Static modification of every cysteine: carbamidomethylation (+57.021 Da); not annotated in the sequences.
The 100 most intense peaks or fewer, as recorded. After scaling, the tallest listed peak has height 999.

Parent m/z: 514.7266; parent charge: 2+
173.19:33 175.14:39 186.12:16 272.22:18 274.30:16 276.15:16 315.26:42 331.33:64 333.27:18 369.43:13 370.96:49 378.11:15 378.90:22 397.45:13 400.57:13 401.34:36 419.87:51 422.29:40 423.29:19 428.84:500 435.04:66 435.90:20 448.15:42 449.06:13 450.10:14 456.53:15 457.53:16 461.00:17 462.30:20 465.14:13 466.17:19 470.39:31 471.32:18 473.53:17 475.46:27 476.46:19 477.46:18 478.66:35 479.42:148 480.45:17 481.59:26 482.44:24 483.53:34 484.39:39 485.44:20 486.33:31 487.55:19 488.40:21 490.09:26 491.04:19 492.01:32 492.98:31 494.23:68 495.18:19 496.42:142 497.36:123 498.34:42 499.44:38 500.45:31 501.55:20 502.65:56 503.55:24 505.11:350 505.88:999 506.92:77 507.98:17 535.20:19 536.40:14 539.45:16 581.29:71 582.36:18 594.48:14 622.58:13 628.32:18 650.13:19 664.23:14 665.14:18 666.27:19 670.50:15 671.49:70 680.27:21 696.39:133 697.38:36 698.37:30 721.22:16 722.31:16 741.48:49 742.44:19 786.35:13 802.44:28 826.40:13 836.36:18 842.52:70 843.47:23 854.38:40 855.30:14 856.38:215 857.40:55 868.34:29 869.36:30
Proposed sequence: ATCDSYGVR
ID confidence: confident
Other possibilities: none
PTMs: only the fixed ones | Chemical formula: C41H65N13O16S | Monoisotopic mass: 1027.4393 Da | Error: -0.6 ppm | Backbone bonds with an ion: 7 of 8 | Measured neutral mass: 1027.439 Da
Assignments: 175.14 [y1]; 331.33 [y3]; 494.23 [y4]; 581.29 [y5]; 696.39 [y6]; 856.38 [y7]; 428.84 [y7++]; 479.42 [y8++]; 173.19 [b2]; 448.15 [b4]; 854.38 [b8]; 680.27 [b6-H2O]; 505.88 [prec-H2O++]; 449.06 [b4 iso1]; 495.18 [y4 iso1]; 582.36 [y5 iso1]; 697.38 [y6 iso1]; 855.30 [b8 iso1]; 857.40 [y7 iso1]

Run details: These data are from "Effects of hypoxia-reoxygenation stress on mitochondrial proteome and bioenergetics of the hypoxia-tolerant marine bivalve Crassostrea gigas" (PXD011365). The sample material stems from Magallana gigas. Experimental condition: material: gill mitochondria; extract: phosphoprotein-enriched mitochondrial proteins. Protease used: trypsin. Low-resolution MS/MS; allow 0.5 m/z on fragment masses.